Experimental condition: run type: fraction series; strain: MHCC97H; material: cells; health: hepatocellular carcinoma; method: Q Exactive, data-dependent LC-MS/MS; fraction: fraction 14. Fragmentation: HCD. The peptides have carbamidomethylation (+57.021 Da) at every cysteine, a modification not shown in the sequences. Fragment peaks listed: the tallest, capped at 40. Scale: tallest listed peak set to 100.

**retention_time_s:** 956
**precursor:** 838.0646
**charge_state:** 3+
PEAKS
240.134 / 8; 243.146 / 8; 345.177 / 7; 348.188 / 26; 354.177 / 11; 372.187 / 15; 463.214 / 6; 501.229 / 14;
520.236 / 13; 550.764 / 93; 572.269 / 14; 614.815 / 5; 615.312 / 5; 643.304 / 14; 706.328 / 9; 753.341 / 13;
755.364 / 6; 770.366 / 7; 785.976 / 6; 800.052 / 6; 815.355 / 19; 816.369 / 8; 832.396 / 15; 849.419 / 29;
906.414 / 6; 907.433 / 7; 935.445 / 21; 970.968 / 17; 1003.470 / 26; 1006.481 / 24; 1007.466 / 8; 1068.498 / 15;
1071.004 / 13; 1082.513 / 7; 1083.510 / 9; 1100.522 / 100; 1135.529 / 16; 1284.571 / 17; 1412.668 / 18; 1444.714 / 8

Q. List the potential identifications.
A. GGKEEAAGDGPVSEKPPAESVGN[Deamidated]GGSK
Confidence in the match: very high, 99%

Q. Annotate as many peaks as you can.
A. 1100.52 = y12+, 550.76 = y12++, 849.42 = y18++, 1003.47 = y11+, 348.19 = y4+, 1006.48 = y22++, 935.45 = y20++, 815.36 = b9+, 1412.67 = b15+, 970.97 = y21++, 1284.57 = b14+, 1135.53 = y24++, 372.19 = b4+, 832.40 = precursor-NH3+++, 1068.50 = b12+, 572.27 = b6+, 501.23 = b5+, 643.30 = b7+, 520.24 = y6+, 1071.00 = y23++, 354.18 = b4-H2O+, 243.15 = b3+, 345.18 = int(SEK), 1082.51 = y12-H2O+, 463.21 = y5+, 800.05 = y25+++, 755.36 = b16++, 906.41 = y10+, 615.31 = a7+, 614.82 = y13++